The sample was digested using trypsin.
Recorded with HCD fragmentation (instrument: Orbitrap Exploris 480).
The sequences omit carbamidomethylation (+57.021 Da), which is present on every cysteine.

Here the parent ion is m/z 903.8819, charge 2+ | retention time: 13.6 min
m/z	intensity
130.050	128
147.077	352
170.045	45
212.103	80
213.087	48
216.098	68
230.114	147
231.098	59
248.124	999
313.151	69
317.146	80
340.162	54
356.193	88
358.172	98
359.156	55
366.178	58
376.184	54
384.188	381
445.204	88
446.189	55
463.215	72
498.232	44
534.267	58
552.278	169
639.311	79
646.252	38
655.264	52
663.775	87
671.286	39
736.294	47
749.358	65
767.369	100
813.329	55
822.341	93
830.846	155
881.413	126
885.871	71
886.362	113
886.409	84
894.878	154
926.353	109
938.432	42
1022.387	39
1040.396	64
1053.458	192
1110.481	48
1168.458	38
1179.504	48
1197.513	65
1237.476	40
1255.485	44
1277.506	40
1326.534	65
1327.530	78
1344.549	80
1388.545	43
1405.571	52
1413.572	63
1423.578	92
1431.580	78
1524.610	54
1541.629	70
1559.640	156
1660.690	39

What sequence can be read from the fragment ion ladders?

Precursor record: m/z 903.8819 | charge 2+ | neutral mass 1805.749 Da.

Stepping through the y ions from the C-terminus, beginning from water plus a proton (19.018):
y1 147.077: +128.059 = Q
y2 248.124: +101.047 = T
y3 376.184: +128.060 = Q
y4 463.215: +87.031 = S
y? 926.353: +463.138 = residues left unassigned
y? 1040.396: +114.043 = N
y? 1168.458: +128.062 = possibly Q, or A + G
y? 1255.485: +87.027 = S
y? 1326.534: +71.049 = A
y? 1423.578: +97.044 = P
Intact peptide (MH+) less the final y ion: 383.18 = residues left unassigned

Starting from a proton (1.007), the b series reads from the N-terminus:
b? 384.188: +383.181 = residues left unassigned
b? 552.278: +168.090 = possibly A + P
b? 639.311: +87.033 = S
b? 767.369: +128.058 = possibly Q, or A + G
b? 881.413: +114.044 = N
b? 938.432: +57.019 = G
b? 1053.458: +115.026 = D
b? 1110.481: +57.023 = G
b? 1197.513: +87.032 = S
b? 1344.549: +147.036 = M(+15.99)
b? 1431.580: +87.031 = S
b? 1559.640: +128.060 = Q
b? 1660.690: +101.050 = T
MH+ less water exceeds the last b ion by 128.06, corresponding to Q

Result: [383.181 Da]PAS[128.058 Da]NGDGSM[+15.9949]SQTQ, incomplete where a mass is shown.

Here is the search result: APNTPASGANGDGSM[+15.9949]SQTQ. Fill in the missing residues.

383.181 Da is APNT, whose residues add up to 383.180.
128.058 Da is GA, whose residues add up to 128.059.
The peptide's calculated mass is 1805.749 Da.

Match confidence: confident, 99%
Peak labels: 248.12 [y2] | 384.19 [b4] | 147.08 [y1] | 1053.46 [b12] | 552.28 [b6] | 1559.64 [b17] | 894.88 [p-H2O²⁺] | 230.11 [y2-H2O] | 130.05 [y1-NH3] | 881.41 [b10] | 926.35 [y9] | 767.37 [b9] | 358.17 [y3-H2O] | 1423.58 [y15] | 445.20 [y4-H2O] | 356.19 [a4] | 317.15 [SQT internal] | 212.10 [PN internal] | 1344.55 [b15] | 639.31 [b7] | 1327.53 [b15-NH3] | 1431.58 [b16] | 463.22 [y4] | 1541.63 [b17-H2O] | 313.15 [PNT internal] | 216.10 [NT internal] | 1197.51 [b14] | 749.36 [b9-H2O] | 1326.53 [y14] | 1040.40 [y10] | 1413.57 [b16-H2O] | 231.10 [y2-NH3] | 534.27 [b6-H2O] | 366.18 [b4-H2O] | 359.16 [y3-NH3] | 446.19 [y4-NH3] | 376.18 [y3] | 1405.57 [y15-H2O] | 1179.50 [b14-H2O] | 1110.48 [b13] | 736.29 [y7-H2O] | 498.23 [PASGAN internal] | 1255.49 [y13] | 938.43 [b11] | 1237.48 [y13-H2O] | 1660.69 [b18] | 1022.39 [y10-H2O] | 1168.46 [y12]